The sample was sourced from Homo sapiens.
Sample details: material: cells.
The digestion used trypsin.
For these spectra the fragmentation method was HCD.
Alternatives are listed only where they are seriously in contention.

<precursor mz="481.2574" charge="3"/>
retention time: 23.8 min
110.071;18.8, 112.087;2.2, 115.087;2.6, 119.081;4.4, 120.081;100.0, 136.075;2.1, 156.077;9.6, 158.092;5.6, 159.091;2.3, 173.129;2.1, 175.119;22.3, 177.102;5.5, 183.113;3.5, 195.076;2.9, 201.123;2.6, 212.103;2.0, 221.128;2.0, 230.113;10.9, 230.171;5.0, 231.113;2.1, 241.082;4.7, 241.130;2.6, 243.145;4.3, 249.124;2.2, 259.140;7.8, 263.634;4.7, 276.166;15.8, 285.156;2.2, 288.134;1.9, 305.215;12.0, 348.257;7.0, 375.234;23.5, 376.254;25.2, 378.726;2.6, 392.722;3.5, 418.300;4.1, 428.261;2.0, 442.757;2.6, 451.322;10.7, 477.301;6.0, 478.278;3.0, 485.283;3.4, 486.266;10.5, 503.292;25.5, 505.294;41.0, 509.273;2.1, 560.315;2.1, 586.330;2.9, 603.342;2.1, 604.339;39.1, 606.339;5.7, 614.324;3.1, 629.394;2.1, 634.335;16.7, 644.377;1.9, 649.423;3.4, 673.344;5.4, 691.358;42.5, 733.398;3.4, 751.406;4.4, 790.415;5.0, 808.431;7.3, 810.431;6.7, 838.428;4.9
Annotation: 175.12 [y1]; 276.17 [y2]; 375.23 [y3]; 503.29 [y4]; 604.34 [y5]; 751.41 [y6]; 808.43 [y7]; 376.25 [b1]; 505.29 [b2]; 634.34 [b3]; 691.36 [b4]; 838.43 [b5]; 158.09 [y1-NH3]; 259.14 [y2-NH3]; 485.28 [y4-H2O]; 486.27 [y4-NH3]; 243.15 [y4-H2O²⁺]; 586.33 [y5-H2O]; 733.40 [y6-H2O]; 790.42 [y7-H2O]; 673.34 [b4-H2O]; 348.26 [a1]; 477.30 [a2]; 606.34 [a3]; 810.43 [a5]; 173.13 [int VT-CO]; 183.11 [int VT-H2O]; 201.12 [int VT]; 212.10 [int TQ-H2O]; 221.13 [int FT-CO]; 230.11 [int TQ]; 231.11 [int FT-H2O]; 249.12 [int FT]; 112.09 [immonium R-NH3]; 120.08 [immonium F]; 305.22 [tag ion]
Top candidate: (tmtpro)-AEEGFTQVTR
How sure: 99%
Could also be: none
Elemental formula: C56[13C]7H101N15[15N]2O21
Calculated monoisotopic mass: 1440.7533 Da
Share of listed intensity explained: 81%
Protein: RNA-binding protein PNO1 (PNO1, Q9NRX1)
Protein positions: 12-21
Stretches of unproven order: none